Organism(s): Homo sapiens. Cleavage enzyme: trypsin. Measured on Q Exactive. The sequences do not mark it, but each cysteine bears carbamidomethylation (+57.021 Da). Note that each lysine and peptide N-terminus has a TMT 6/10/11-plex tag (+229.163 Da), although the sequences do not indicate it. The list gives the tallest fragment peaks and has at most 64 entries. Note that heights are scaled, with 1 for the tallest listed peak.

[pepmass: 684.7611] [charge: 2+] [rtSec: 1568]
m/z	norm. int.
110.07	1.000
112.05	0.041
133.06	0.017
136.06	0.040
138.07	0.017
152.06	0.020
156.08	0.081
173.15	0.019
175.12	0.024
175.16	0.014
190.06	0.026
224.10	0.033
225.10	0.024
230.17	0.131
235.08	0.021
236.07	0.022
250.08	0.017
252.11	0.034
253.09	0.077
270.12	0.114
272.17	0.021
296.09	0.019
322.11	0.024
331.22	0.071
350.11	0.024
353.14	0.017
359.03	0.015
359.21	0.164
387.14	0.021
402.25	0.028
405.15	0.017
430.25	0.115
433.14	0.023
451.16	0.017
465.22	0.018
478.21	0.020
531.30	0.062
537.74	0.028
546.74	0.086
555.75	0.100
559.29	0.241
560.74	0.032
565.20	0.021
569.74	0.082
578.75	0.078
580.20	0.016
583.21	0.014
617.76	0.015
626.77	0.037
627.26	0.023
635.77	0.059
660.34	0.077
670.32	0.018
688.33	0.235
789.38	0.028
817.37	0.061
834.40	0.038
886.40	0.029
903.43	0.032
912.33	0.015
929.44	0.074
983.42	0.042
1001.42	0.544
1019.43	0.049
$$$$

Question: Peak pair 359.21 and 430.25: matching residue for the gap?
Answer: The peaks are 71.04 apart, matching alanine (A) with residue mass 71.04.

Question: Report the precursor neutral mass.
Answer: Mass (neutral) 1367.508 Da, computed as (m/z − 1.00728) × 2.

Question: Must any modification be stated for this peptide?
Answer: Yes; phosphorylation on S6.

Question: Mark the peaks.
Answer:
133.06,y(1) +N
270.12,y(2) +H
359.21,b(1) +E
430.25,b(2) +A
559.29,b(3) +E
688.33,b(4) +E
817.37,b(5) +E
252.11,y(2)-18
253.09,y(2)-17
583.21,y(5)-98
912.33,y(8)-98
670.32,b(4)-18
886.40,b(6)-98
1001.42,b(7)-98
569.74,b(8)-98(2+)
331.22,a(1)
402.25,a(2)
531.30,a(3)
660.34,a(4)
789.38,a(5)
635.77,precursor-98(2+)
110.07,imm H
230.17,intact tag

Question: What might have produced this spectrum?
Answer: EAEEES[+79.9663]DHN
How sure: 99%
Lower-ranked matches: none close

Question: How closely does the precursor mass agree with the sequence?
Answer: The error is -0.3 ppm relative to the theoretical m/z of 684.7613.

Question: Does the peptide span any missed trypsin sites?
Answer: Zero missed sites.

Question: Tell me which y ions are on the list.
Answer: y1 and y2.

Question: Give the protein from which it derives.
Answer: Eukaryotic translation initiation factor 4 gamma 1 (EIF4G1, Q04637), residues 1591 to 1599.